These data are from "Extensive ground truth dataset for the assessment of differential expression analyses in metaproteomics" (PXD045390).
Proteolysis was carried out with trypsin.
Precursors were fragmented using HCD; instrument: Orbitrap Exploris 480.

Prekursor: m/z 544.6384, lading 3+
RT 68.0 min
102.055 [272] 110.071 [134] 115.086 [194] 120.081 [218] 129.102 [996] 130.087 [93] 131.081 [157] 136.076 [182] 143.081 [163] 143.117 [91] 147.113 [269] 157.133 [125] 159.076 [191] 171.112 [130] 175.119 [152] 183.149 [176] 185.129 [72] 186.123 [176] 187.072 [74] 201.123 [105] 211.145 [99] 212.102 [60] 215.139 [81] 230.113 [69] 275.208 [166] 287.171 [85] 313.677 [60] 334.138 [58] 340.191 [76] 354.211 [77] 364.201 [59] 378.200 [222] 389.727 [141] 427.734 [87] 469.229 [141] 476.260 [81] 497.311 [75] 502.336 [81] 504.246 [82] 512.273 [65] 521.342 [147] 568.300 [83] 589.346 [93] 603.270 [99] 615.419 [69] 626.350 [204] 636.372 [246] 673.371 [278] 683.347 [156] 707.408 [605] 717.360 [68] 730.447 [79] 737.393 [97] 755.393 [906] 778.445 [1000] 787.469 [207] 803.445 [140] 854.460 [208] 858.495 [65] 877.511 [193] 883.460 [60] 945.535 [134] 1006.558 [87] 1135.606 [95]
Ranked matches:
1. TGKPIEEVAADFVKK | 99%
Monoisotopic mass: 1630.8930 Da
Bond coverage: 11 of 14
Measured neutral mass: 1630.893 Da
Assignments:
  102.055 E immonium
  120.081 F immonium
  129.102 y1-H2O
  130.087 y1-NH3
  131.081 a2
  143.117 int VA-CO
  147.113 y1
  159.076 b2
  171.112 int VA
  183.149 int PI-CO
  186.123 int GK
  187.072 int AD
  211.145 int PI
  275.208 y2
  287.171 b3
  313.677 b6++
  334.138 int ADF
  354.211 y6++
  378.200 b7++
  389.727 y7++
  427.734 b8++
  469.229 int PIEE
  497.311 b5
  521.342 y4
  568.300 y10++
  626.350 b6
  636.372 y5
  673.371 y12++
  707.408 y6
  755.393 b7
  778.445 y7
  854.460 b8
  877.511 y8
  1006.558 y9
  1135.606 y10
Further peaks fit a co-eluting peptide: AASAGDILITR, charge 2, m/z 544.31; its peaks: b2 143.081, y1 175.119, b3 230.113, y4 502.336, y5 615.419, y6 730.447, y7 787.469, y9 945.535